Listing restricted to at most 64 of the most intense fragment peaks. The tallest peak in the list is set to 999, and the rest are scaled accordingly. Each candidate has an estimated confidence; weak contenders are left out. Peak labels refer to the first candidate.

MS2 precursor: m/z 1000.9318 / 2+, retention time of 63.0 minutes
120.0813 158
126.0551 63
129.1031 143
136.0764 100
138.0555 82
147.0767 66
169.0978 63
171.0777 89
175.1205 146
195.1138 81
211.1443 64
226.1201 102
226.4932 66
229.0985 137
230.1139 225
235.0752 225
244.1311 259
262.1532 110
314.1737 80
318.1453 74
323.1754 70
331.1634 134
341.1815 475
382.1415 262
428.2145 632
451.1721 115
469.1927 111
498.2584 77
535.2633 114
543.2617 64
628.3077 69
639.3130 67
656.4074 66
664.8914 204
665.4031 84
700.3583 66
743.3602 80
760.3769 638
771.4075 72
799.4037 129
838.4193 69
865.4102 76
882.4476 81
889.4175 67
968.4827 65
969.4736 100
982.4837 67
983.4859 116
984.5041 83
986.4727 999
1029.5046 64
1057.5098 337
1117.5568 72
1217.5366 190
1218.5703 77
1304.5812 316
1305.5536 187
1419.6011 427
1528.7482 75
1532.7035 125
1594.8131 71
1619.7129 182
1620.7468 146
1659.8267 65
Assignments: 175.1205: y1 +R | 262.1532: y2 +S | 535.2633: y4 +C(cam)I | 760.3769: y6 +PQ | 889.4175: y7 +E | 986.4727: y8 +P | 1057.5098: y9 +A | 1217.5366: y10 +C(cam) | 1304.5812: y11 +S | 1419.6011: y12 +D | 1532.7035: y13 +L | 1619.7129: y14 +S | 235.0752: b2 +M(ox)S | 382.1415: b3 +F | 743.3602: y6-NH3 | 171.0777: b2-CH4SO | 318.1453: b3-CH4SO | 451.1721: b4-H2O | 169.0978: int. AP | 226.1201: int. PQ | 120.0813: imm(F)
Possible peptides:
1. M(ox)SFSLDSC(cam)APEPQC(cam)ISR - high
Modified residues: oxidation on M1, carbamidomethylation on C8 and carbamidomethylation on C14; Molecular formula: C81H129N23O30S3; Theoretical neutral mass: 1999.8438 Da; Mass error: +2.6 ppm; Cleavages seen: 13 of 16; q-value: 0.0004; Source protein: Crh-like protein (UTR2, A0ABP0D1X2); Protein positions: 59-75; Order not fixed by the main ion series: M1-S2, P12-Q13, C14-I15

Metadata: The sample was obtained from Sporothrix sp. The enzyme used for digestion was trypsin. Spectra were acquired by HCD fragmentation; the instrument was Orbitrap Exploris 480.